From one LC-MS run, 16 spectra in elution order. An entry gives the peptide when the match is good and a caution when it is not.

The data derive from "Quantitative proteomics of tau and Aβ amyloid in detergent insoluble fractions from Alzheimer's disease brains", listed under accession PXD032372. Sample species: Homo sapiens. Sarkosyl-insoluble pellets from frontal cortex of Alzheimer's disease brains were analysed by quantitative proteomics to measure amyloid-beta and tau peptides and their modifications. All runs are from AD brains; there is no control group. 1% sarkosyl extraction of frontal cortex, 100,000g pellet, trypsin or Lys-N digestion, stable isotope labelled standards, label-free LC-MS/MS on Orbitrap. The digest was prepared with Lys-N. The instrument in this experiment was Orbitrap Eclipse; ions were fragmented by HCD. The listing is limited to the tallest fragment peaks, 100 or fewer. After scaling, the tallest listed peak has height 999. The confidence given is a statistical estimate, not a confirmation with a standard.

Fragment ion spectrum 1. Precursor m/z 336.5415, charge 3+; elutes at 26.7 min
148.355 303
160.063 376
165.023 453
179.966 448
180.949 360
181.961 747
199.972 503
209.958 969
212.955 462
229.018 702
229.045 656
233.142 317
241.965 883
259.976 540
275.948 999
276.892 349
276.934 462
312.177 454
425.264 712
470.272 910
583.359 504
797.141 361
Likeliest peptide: VRDVIIHR [80%]; or other [20%]
Neutral mass: 1006.603 Da
Peak annotations: y2 = 312.177, y3 = 425.264, b4 = 470.272, b5 = 583.359

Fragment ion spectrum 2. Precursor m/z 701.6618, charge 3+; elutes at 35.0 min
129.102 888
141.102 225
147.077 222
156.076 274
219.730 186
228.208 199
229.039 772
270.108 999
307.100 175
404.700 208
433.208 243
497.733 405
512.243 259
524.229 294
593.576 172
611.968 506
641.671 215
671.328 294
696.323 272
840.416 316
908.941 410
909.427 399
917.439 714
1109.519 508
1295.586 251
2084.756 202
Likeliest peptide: KGDQELHGEPTRIQEDPN[-17.0265]G [40%]; or other [60%]
Neutral mass: 2101.964 Da
Peak annotations: y3 = 270.108, b7^2+ = 404.700, b8^2+ = 433.208, b9^2+ = 497.733, b6 = 671.328, b16^2+ = 917.439, y10 = 1109.519, y12 = 1295.586

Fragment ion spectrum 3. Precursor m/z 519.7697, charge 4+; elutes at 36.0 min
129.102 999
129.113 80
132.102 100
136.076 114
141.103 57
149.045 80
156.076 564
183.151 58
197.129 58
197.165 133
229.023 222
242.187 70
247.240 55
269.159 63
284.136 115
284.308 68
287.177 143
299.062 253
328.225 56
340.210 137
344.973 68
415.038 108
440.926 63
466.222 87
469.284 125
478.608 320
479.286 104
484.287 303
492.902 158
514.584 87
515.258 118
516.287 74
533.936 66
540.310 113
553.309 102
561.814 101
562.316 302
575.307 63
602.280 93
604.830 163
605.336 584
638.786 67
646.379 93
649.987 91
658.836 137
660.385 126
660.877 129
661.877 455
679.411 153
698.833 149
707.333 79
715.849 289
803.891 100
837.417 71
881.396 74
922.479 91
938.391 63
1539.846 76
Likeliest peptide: KDSKGPASGSTHGGEPLLSLH with an M+1 precursor [90%]
Chemical formula: C88H143N27O31; Theoretical neutral mass: 2074.0443 Da; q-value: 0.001; Neutral mass: 2075.050 Da (M+1 peak)
Peak annotations: y1 = 156.076, y2 = 269.159, y6^2+ = 340.210, b15^3+ = 466.222, y4 = 469.284, parent-17^4+ = 515.258, b5 = 516.287, y6 = 679.411, b15^2+ = 698.833, b17^2+ = 803.891

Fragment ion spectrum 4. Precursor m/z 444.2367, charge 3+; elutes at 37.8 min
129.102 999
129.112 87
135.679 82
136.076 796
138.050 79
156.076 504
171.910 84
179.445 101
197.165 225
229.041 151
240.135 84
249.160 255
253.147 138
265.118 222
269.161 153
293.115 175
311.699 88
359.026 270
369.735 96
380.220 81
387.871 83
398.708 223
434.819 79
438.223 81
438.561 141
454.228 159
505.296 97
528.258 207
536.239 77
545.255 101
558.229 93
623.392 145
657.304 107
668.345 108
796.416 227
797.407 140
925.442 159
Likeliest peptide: KIYEGAYHVLH with an M+1 precursor [99%]
Chemical formula: C63H92N16O16; Theoretical neutral mass: 1328.6877 Da; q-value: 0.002; Neutral mass: 1329.688 Da (M+1 peak)
Peak annotations: immonium Y = 136.076, y1 = 156.076, y4^2+ = 253.147, y2 = 269.161, y7^2+ = 398.708, parent-17^3+ = 438.223, parent-17^3+ isotope = 438.561, y8-18^2+ = 454.228, y4 = 505.296, y5 = 668.345, y7 = 796.416, y8 = 925.442

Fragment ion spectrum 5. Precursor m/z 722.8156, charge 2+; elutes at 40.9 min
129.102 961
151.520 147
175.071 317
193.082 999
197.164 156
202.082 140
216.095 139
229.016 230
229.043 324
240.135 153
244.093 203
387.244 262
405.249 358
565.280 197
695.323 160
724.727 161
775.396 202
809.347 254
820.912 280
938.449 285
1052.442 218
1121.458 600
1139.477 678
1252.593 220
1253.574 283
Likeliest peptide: KYIC[+57.0215]EN[+0.9840]QDSISS [95%]
Chemical formula: C59H93N15O25S; Theoretical neutral mass: 1443.6188 Da; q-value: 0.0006; Neutral mass: 1443.617 Da
Peak annotations: y2-18 = 175.071, y2 = 193.082, internal N[+0.9840]Q-28 = 216.095, internal N[+0.9840]Q = 244.093, b3-18 = 387.244, b3 = 405.249, b4 = 565.280, b6 = 809.347, b8 = 1052.442, b9-18 = 1121.458, b9 = 1139.477

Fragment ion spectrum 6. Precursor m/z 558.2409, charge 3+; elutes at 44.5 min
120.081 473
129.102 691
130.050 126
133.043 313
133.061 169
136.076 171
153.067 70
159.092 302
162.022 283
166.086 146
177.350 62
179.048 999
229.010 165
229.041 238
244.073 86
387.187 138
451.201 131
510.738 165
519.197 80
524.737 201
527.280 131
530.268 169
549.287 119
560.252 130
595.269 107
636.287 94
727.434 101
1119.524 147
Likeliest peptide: KTYHPNC[+57.0215]FAC[+57.0215]TIC[+57.0215] with an M+1 precursor [90%]
Chemical formula: C71H106N20O21S3; Theoretical neutral mass: 1670.7004 Da; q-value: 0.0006; Neutral mass: 1671.701 Da (M+1 peak)
Peak annotations: immonium F = 120.081, immonium C(cam) = 133.043, immonium Y = 136.076, y1 = 179.048, b7^2+ = 451.201, internal PNC[+57.0215]F = 519.197, b8^2+ = 524.737, b4 = 530.268, b9^2+ = 560.252

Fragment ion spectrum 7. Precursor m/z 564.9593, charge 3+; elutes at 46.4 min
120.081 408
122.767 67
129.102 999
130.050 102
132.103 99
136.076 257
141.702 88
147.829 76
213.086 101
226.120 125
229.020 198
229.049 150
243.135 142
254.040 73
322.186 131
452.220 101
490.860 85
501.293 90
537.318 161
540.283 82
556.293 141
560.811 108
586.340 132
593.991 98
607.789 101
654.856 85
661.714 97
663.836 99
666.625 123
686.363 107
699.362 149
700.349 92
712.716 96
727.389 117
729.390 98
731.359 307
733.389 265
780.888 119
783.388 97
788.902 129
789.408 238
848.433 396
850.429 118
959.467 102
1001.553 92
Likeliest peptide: KKSEEEIDFLRSNP with an M+1 precursor [90%]
Chemical formula: C73H118N20O26; Theoretical neutral mass: 1690.8526 Da; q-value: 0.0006; Neutral mass: 1691.856 Da (M+1 peak)
Peak annotations: immonium F = 120.081, b2^2+ = 129.102, y2-17 = 213.086, internal EI = 243.135, y5 = 586.340, b6 = 731.359, y6 = 733.389, b13^2+ = 788.902, b13^2+ isotope = 789.408, y7 = 848.433, b8 = 959.467

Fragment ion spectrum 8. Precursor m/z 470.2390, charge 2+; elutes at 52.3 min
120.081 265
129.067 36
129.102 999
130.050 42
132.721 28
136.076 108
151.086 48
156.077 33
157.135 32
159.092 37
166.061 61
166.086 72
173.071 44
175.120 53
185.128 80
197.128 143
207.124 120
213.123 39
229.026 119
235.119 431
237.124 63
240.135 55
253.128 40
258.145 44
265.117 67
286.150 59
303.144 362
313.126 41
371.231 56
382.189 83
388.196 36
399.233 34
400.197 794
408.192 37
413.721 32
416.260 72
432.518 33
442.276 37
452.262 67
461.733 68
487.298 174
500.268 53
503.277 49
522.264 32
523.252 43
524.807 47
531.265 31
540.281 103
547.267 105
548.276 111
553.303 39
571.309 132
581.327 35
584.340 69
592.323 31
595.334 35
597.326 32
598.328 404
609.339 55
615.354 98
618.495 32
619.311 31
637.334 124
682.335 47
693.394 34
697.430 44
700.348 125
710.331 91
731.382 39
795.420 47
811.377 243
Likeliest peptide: KTYFPHF [99%]
Chemical formula: C48H62N10O10; Theoretical neutral mass: 938.4650 Da; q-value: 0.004; Neutral mass: 938.463 Da
Peak annotations: immonium F = 120.081, immonium Y = 136.076, y1 = 166.086, b2-17 = 213.123, y2 = 303.144, y3-18 = 382.189, y3 = 400.197, internal YFP = 408.192, b4-17 = 523.252, b4 = 540.281, y4 = 547.267, a5 = 609.339, b5 = 637.334, y5 = 710.331, y6 = 811.377

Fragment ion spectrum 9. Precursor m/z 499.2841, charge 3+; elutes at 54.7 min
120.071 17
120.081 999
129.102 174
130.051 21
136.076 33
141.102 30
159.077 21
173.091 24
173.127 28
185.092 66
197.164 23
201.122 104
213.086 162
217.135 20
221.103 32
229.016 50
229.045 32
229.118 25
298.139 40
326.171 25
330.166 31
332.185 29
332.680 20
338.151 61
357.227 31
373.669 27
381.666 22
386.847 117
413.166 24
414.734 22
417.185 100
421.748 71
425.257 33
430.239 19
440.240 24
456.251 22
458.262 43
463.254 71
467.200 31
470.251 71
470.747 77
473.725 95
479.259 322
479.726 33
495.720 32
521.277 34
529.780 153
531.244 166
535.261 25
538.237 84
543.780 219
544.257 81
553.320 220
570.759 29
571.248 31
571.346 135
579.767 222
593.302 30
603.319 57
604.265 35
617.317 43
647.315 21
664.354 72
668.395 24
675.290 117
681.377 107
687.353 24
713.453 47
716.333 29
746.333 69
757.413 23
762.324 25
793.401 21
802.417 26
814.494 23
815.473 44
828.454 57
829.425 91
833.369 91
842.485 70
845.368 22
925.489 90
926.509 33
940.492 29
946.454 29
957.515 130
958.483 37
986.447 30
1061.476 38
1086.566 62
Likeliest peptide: KSLELPFQGAHRL [99%]
Chemical formula: C68H110N20O18; Theoretical neutral mass: 1494.8307 Da; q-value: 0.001; Neutral mass: 1494.830 Da
Peak annotations: immonium F = 120.081, internal SLE = 330.166, y6-17^2+ = 332.680, y7^2+ = 414.734, y3 = 425.257, b4 = 458.262, y8^2+ = 463.254, y5 = 553.320, b5 = 571.346, y6-17 = 664.354, b6 = 668.395, y6 = 681.377, b7 = 815.473, y7 = 828.454, y8 = 925.489, b8-17 = 926.509

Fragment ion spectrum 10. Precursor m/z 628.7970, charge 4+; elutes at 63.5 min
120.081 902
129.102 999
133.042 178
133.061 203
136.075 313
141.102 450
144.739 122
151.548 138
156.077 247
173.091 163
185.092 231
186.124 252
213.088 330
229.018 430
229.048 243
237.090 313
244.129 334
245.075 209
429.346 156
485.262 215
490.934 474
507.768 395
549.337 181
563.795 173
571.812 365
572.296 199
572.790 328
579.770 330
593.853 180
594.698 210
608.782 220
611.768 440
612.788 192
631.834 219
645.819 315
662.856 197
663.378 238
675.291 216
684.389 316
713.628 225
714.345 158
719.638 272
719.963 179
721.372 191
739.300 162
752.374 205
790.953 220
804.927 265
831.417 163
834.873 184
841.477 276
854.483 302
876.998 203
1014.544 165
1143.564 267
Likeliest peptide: KLRFPAED[+57.0215]EFPDLSAHNNHM[+15.9949]A [15%]; or KLRFPAE[+57.0215]DEFPDLSAHNNHM[+15.9949]A [10%]; or [+57.0215]-KLRFPAEDEFPDLSAHNNHM[+15.9949]A [5%]; or K[+57.0215]LRFPAEDEFPDLSAHNNHM[+15.9949]A [5%]; or other [65%]
Positional isomers that this scan does not fully resolve.
Neutral mass: 2511.159 Da
Peak annotations (best match): immonium F = 120.081, y2-64 = 173.091, y2 = 237.090, b8^2+ = 507.768, b9^2+ = 572.296, y11-64^2+ = 579.770, y11^2+ = 611.768, b10^2+ = 645.819, y6 = 739.300, b8 = 1014.544, b9 = 1143.564

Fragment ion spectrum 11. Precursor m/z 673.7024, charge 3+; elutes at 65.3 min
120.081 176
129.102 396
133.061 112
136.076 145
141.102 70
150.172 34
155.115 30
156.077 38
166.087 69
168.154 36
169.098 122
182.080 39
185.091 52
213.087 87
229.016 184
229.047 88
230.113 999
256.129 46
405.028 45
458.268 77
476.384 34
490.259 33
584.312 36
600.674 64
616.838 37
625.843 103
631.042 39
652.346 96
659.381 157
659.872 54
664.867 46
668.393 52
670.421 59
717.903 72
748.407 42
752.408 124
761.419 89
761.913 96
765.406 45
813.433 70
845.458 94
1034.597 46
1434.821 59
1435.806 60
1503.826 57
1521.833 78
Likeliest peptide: KSIYTRSVVESIASPAVPN with an M+1 precursor [90%]
Chemical formula: C89H148N24O29; Theoretical neutral mass: 2017.0844 Da; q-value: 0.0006; Neutral mass: 2018.085 Da (M+1 peak)
Peak annotations: y1 = 133.061, immonium Y = 136.076, internal PA-28 = 141.102, internal PA = 169.098, internal SP = 185.091, y2-17 = 213.087, y2 = 230.113, internal ASP = 256.129, y6 = 584.312, b11-18^2+ = 616.838, b11^2+ = 625.843, b13^2+ = 717.903, b14-18^2+ = 752.408, b14^2+ = 761.419, b16^2+ = 845.458, b9 = 1034.597, b13 = 1434.821, b14-18 = 1503.826, b14 = 1521.833

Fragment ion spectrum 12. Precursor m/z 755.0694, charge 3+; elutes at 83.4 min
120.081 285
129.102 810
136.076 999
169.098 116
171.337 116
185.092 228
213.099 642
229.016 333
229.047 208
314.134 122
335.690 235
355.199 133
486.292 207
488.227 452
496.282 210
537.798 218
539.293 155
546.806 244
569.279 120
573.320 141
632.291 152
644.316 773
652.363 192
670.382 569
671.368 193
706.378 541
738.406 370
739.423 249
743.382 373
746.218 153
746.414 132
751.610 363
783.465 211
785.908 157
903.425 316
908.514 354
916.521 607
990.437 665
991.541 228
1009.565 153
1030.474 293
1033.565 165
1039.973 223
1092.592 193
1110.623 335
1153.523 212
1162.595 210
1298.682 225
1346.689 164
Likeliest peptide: KLYTEAPLPSESYLPSPEKL with an M+1 precursor [90%]
Chemical formula: C105H164N22O33; Theoretical neutral mass: 2261.1831 Da; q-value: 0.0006; Neutral mass: 2262.186 Da (M+1 peak)
Peak annotations: immonium Y = 136.076, internal PSE = 314.134, y6^2+ = 335.690, internal PEK = 355.199, y4 = 486.292, y5 = 573.320, y6-18 = 652.363, y6 = 670.382, b6 = 706.378, y7 = 783.465, b8 = 916.521, y9 = 1033.565, y10 = 1162.595, b12-18 = 1298.682, y12 = 1346.689

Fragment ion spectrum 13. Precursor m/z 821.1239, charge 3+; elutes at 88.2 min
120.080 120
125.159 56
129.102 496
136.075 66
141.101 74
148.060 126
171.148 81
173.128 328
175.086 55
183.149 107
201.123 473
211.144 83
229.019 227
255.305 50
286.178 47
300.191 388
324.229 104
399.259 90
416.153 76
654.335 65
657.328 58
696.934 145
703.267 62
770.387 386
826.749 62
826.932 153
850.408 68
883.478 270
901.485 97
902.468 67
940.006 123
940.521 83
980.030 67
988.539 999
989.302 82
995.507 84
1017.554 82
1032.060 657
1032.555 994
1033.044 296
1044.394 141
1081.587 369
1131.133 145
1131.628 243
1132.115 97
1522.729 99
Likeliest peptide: SIVVSPILIPENQRQPFPRDVG [90%]
Chemical formula: C111H181N31O32; Theoretical neutral mass: 2460.3489 Da; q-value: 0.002; Neutral mass: 2460.350 Da
Peak annotations: immonium F = 120.080, a2 = 173.128, internal PI-28 = 183.149, b2 = 201.123, internal PI = 211.144, internal VVS = 286.178, b3 = 300.191, internal PIL = 324.229, b4 = 399.259, y11^2+ = 657.328, y13^2+ = 770.387, y14^2+ = 826.932, y15^2+ = 883.478, y16^2+ = 940.006, y17-17^2+ = 980.030, y17^2+ = 988.539, y18^2+ = 1032.060, y18^2+ isotope = 1032.555, y19^2+ = 1081.587, y20^2+ = 1131.133, y20^2+ isotope = 1131.628, y13-17 = 1522.729

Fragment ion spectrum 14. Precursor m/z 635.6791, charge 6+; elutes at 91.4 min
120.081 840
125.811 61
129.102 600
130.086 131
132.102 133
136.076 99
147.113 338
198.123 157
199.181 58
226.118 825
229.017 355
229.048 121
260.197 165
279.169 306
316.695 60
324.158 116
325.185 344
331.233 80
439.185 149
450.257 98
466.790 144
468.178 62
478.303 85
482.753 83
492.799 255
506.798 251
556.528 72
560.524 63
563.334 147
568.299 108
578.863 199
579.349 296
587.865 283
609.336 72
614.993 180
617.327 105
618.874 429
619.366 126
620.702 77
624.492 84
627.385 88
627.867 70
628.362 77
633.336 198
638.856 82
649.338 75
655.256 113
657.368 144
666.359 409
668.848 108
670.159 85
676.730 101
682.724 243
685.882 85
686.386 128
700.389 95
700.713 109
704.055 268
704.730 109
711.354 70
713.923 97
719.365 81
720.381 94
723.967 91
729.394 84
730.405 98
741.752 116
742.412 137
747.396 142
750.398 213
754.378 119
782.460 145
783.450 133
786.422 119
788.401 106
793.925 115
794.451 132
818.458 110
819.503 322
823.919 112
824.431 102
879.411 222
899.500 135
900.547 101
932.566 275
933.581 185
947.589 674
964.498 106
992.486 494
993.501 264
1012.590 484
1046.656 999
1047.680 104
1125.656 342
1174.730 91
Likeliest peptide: KLIQHAQIPPEDSEIITNM[+15.9949]AHLGVPIVTDSTLRR [90%]
Chemical formula: C166H278N48O52S; Theoretical neutral mass: 3808.0305 Da; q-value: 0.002; Neutral mass: 3808.031 Da
Peak annotations: y5^2+ = 316.695, b8^2+ = 466.790, b9-17^2+ = 506.798, b11-18^2+ = 619.366, b11^2+ = 628.362, y12^2+ = 657.368, y18^3+ = 666.359, b12^2+ = 685.882, b12^2+ isotope = 686.386, y19^3+ = 704.055, y13^2+ = 713.923, b13-18^2+ = 720.381, b13^2+ = 729.394, y20^3+ = 741.752, y6 = 747.396, y14^2+ = 782.460, b14^2+ = 793.925, b8 = 932.566, b9-17 = 1012.590

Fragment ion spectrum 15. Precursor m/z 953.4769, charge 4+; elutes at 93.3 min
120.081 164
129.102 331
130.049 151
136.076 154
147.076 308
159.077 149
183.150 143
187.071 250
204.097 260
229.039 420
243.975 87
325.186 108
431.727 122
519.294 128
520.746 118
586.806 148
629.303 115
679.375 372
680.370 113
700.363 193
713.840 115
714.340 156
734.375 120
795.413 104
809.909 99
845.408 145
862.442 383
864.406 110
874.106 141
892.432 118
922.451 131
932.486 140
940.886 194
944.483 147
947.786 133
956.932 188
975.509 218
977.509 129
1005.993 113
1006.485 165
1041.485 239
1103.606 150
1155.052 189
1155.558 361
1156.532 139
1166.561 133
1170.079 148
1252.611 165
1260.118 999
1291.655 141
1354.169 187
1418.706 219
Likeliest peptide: KYQVSAQGIQSTPLNLAVNWRC[+57.0215]EPSSTDLRIDY with an M+1 precursor [90%]
Chemical formula: C166H261N47O54S; Theoretical neutral mass: 3808.8843 Da; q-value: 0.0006; Neutral mass: 3809.878 Da (M+1 peak)
Peak annotations: immonium Y = 136.076, internal PLN = 325.186, b8^2+ = 431.727, b4 = 519.294, b11-18^2+ = 586.806, y5 = 679.375, b8-17 = 845.408, b8 = 862.442, y22^3+ = 874.106, b9 = 975.509, y17^2+ = 1041.485, b10 = 1103.606, y19^2+ = 1155.052, y19^2+ isotope = 1155.558, y10 = 1166.561, y21^2+ = 1260.118, b12 = 1291.655, y23^2+ = 1354.169

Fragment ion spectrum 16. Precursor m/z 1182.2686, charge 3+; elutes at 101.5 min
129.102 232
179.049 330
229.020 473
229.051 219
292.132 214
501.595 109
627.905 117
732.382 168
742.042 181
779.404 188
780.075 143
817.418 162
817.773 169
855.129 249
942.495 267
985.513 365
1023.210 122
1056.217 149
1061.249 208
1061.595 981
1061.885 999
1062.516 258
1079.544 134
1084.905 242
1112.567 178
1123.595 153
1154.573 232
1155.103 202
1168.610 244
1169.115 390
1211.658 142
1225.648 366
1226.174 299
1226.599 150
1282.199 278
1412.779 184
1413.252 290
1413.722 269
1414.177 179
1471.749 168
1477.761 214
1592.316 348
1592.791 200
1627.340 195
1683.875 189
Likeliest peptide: KLFADAEEEQRRLGAN[+0.9840]SGLHIIIFDEIDAIC[+57.0215] [60%]; or KLFADAEEEQ[+0.9840]RRLGANSGLHIIIFDEIDAIC[+57.0215] [15%]; or other [25%]
Positional isomers that this scan does not fully resolve.
Neutral mass: 3543.784 Da
Peak annotations (best match): y1 = 179.049, y2 = 292.132, b20^2+ = 1112.567, b21^2+ = 1169.115, b22^2+ = 1225.648, b23^2+ = 1282.199, b25^2+ = 1413.252, b26^2+ = 1477.761, b29^2+ = 1627.340, b30^2+ = 1683.875